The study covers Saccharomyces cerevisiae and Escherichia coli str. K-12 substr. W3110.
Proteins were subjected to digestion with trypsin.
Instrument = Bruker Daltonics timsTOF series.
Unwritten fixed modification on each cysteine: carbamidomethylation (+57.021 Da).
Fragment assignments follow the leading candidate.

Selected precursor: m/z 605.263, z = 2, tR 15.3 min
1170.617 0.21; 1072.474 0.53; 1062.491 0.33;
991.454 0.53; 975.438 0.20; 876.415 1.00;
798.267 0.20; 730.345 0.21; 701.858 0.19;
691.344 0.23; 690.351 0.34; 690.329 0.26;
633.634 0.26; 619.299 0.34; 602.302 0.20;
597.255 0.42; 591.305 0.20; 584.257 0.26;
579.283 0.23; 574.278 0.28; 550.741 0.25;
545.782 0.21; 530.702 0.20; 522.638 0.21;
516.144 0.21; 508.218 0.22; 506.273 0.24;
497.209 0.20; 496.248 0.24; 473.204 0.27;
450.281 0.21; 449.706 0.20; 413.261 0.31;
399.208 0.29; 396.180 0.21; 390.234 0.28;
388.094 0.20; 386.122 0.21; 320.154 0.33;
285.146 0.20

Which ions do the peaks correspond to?
* 390.234 = y3+ +DKK
* 619.299 = y5+ +ND
* 690.351 = y6+ +A
* 876.415 = y7+ +W
* 991.454 = y8+ +D
* 1062.491 = y9+ +A

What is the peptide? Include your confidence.
M[Oxidation]ADWANDDKK - 0.99

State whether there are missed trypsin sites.
Total missed: 1 (after K9).

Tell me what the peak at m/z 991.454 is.
Peak m/z 991.454 -> y8+: the last 8 residues (DWANDDKK), charge 1+.